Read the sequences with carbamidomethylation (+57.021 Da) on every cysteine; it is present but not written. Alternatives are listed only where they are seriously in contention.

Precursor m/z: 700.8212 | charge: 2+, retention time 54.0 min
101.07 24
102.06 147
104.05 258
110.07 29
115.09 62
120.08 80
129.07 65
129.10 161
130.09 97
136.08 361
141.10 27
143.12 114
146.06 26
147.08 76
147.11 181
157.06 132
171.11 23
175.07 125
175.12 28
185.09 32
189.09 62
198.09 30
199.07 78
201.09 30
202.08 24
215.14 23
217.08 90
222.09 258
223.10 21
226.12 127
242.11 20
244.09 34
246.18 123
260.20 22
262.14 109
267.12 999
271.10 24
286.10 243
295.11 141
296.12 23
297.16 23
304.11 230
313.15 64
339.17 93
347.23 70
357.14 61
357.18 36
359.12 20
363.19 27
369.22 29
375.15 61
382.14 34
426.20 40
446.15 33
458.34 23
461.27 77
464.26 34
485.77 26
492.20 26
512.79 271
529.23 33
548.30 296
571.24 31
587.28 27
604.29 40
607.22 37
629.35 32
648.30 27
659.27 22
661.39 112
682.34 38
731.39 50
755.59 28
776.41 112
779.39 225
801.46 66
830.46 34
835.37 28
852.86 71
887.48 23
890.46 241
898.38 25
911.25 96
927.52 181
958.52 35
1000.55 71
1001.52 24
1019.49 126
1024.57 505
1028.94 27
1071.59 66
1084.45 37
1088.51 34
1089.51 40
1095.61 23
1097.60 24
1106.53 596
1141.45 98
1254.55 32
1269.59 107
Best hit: MYSENDISNSIK
Confidence in the match: very high, 99%
Mods: none | Calculated mass: 1399.6289 Da | Precursor error: -0.8 ppm | Protein: 1-phosphatidylinositol 4,5-bisphosphate phosphodiesterase gamma-1 (PLCG1, P19174)
Marked peaks: [(267.12, "a2"), (1106.53, "y10"), (136.08, "Imm-Y"), (548.30, "y5"), (104.05, "Imm-M"), (890.46, "y8"), (147.11, "y1"), (129.10, "y1-H2O"), (102.06, "Imm-E"), (295.11, "b2"), (1019.49, "y9"), (776.41, "y7"), (661.39, "y6"), (1269.59, "y11"), (1141.45, "b10"), (130.09, "y1-NH3"), (217.08, "int(SE)"), (199.07, "int(SE-H2O)"), (461.27, "y4"), (347.23, "y3"), (189.09, "int(SE-CO)"), (1089.51, "y10-NH3"), (607.22, "b5-H2O"), (382.14, "b3"), (1088.51, "y10-H2O"), (244.09, "int(EN)"), (446.15, "int(SEND)"), (1254.55, "b11"), (202.08, "int(SN)"), (260.20, "y2"), (359.12, "int(END)")]

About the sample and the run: This sample is of Homo sapiens origin. Precursors were fragmented using HCD.